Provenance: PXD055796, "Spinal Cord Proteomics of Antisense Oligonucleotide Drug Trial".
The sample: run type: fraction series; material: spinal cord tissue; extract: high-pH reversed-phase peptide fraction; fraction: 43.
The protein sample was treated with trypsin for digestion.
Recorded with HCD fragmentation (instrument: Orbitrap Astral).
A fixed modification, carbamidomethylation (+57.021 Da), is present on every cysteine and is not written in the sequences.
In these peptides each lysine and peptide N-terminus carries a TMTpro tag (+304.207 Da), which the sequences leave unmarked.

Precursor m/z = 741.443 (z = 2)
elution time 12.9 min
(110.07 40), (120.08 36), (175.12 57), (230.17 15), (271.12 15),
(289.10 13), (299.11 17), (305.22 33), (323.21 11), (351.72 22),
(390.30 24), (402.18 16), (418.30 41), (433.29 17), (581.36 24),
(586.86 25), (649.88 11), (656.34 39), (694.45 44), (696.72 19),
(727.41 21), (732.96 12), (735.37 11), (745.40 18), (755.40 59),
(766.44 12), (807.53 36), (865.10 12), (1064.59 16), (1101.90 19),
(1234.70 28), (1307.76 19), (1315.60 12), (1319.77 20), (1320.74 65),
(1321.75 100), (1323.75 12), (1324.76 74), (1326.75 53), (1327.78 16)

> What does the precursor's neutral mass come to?
1480.871 Da [(m/z − 1.00728) × 2].

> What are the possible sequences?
{"IYLICQIVR": "near certain"}

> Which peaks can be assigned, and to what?
y1 175.12
intact tag 305.22
a1 390.30
int(ICQ) 402.18
b1 418.30
b2 581.36
b3 694.45
b4 807.53
y8 1064.59
b8 1307.76

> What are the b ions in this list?
b1, b2, b3, b4 and b8.

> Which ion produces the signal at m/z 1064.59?
At m/z 1064.59: y8, corresponding to the last 8 residues (YLICQIVR), charge 1+.

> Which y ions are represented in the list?
y1 and y8.

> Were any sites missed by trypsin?
Count: 0.